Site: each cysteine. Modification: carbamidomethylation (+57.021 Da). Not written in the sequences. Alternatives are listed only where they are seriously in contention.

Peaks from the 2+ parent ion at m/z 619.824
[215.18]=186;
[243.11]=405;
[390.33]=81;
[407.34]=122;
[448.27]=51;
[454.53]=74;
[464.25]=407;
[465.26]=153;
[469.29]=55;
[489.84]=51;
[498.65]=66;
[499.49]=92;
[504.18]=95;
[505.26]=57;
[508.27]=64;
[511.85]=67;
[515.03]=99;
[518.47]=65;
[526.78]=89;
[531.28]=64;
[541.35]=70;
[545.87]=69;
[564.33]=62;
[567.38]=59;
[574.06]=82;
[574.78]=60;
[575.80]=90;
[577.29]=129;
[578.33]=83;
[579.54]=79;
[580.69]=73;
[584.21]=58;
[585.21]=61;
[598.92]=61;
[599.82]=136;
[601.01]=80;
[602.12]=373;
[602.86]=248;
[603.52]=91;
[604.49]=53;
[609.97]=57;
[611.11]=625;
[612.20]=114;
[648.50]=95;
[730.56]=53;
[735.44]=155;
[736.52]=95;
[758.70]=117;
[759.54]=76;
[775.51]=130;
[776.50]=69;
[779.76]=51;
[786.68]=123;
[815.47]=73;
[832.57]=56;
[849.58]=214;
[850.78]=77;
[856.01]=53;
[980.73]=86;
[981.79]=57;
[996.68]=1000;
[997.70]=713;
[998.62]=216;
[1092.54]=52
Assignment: (ac)-NYIASSGPLFK (prob. 90%)
Modifications: acetylation on the N-terminus | Formula: C58H87N13O17 | Calculated mass: 1237.6343 Da | Organism: Homo sapiens | Neutral mass: 1237.633 Da
Annotation: 390.33 (y3-NH3+), 407.34 (y3+), 504.18 (b4+ or y4+), 611.11 (precursor-H2O++), 648.50 (y6+), 735.44 (y7+ or b7+), 815.47 (b8-NH3+), 832.57 (b8+), 1092.54 (b10+)

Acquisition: Sample: Homo sapiens. Sample details: material: ancient dental calculus; protein fraction: soluble. Cleaved with trypsin. Expect fragment mass errors of up to 0.5 m/z.